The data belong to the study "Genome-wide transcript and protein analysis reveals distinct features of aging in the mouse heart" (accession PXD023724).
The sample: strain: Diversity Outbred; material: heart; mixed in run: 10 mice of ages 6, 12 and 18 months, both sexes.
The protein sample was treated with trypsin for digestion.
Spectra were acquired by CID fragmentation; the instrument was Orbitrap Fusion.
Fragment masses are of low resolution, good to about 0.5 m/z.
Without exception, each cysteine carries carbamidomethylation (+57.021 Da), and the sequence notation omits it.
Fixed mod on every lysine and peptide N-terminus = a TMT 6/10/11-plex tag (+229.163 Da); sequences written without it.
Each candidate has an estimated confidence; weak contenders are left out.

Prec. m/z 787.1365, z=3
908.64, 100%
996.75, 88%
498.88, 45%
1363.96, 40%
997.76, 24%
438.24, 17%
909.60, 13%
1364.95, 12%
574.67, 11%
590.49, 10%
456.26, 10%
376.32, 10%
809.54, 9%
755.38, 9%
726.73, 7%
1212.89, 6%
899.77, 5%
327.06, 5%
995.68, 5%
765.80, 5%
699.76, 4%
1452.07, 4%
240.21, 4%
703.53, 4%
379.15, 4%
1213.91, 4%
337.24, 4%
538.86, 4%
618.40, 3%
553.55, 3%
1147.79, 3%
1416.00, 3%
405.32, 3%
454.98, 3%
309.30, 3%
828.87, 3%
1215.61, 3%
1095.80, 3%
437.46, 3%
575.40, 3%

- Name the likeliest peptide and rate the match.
  PLLQGAVPAASEPPVLDVK
Conf.: near certain, 99%

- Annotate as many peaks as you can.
  908.64: b7
996.75: y7
498.88: y7 2+
1363.96: b12
997.76: y7 isotope
909.60: b7 isotope
1364.95: b12 isotope
574.67: b10 2+
590.49: y3
376.32: y1
809.54: b6
726.73: y12 2+
1212.89: y9
899.77: y6
1452.07: y12
703.53: y4
1213.91: y9 isotope
538.86: b9 2+
553.55: b3
1147.79: b10

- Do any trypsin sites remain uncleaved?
  There are none.

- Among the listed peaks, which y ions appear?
  y1, y3, y4, y6, y7, y9 and y12.